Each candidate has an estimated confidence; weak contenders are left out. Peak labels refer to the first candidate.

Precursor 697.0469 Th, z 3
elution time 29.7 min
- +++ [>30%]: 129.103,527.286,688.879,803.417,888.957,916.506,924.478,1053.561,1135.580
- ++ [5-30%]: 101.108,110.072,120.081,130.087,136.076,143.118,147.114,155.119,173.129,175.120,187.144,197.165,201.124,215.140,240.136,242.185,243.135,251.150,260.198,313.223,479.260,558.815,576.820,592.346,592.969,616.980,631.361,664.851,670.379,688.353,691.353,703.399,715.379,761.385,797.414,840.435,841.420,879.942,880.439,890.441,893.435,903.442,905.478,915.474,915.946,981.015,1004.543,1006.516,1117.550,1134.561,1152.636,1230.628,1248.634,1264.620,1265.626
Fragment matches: 101.108 is a1+, 136.076 is imm(Y), 175.120 is y1+, 242.185 is b2+, 313.223 is b3+, 558.815 is y9++, 592.969 is y15+++, 664.851 is y11++, 691.353 is p-NH3+++, 715.379 is y12++, 840.435 is y14++, 879.942 is y15-H2O++, 880.439 is y15-NH3++, 888.957 is y15++, 915.474 is y7-NH3+, 915.946 is y16-NH3++, 924.478 is y16++, 981.015 is y17++
Leading candidate: KIAPSYTPDALDRMEILR 0.90
Monoisotopic mass: 2088.1038 Da; Matched intensity: 31%; Bond coverage: 8 of 17; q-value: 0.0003; Stretches of unproven order: S5-Y6, P8-D9, A10-L17
Likely interfering peptide: ELVHLGDELELK, charge 2, m/z 697.88; its peaks: 147.114 is y1+, 243.135 is b2+, 260.198 is y2+, 479.260 is b4+, 592.346 is b5+, 803.417 is y7+, 893.435 is b8+, 916.506 is y8+, 1053.561 is y9+, 1152.636 is y10+

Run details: Conditions of this sample: material: cells; genotype: wild type; treatment: electron donor: methanol; dose: 20 mM; medium: sulfate basal medium with cobalt and vitamin B12; time: mid-exponential phase. Digest: trypsin. The instrument was Orbitrap Exploris 480, and the fragmentation method was HCD.